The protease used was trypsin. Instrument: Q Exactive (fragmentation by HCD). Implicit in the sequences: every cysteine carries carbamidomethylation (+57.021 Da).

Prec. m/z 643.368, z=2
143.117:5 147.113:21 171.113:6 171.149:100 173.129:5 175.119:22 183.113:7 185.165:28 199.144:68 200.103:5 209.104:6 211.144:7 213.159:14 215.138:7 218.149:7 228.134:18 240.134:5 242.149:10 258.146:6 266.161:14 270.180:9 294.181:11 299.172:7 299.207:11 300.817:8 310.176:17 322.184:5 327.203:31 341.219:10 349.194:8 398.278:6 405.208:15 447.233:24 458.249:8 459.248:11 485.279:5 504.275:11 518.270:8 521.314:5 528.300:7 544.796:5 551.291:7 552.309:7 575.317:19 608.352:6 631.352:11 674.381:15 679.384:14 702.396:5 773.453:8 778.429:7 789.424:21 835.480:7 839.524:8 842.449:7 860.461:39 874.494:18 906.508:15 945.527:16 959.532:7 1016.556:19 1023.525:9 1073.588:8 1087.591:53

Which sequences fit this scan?
1) VVAGVASALAHKY | 99%

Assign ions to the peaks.
143.12 int(VA-CO)
171.11 int(VA)
171.15 a2
199.14 b2
209.10 int(AH)
228.13 int(VAG)
240.13 int(VAS-H2O)
258.15 int(VAS)
266.16 int(HK)
270.18 b3
299.17 int(AGVA)
299.21 a4
310.18 y2
327.20 b4
447.23 y3
518.27 y4
631.35 y5
702.40 y6
789.42 y7
842.45 y8-H2O
860.46 y8
959.53 y9
1016.56 y10
1087.59 y11

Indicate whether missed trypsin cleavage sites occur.
It contains 1, located after K12.

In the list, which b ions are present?
b2, b3 and b4.

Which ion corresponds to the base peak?
The peak at m/z 171.149 comes from a2, that is, the first 2 residues (VV), charge 1+, minus CO.

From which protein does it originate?
Hemoglobin subunit beta-2 (P11517), residues 134 to 146; it is shared, with other genes numbering 4.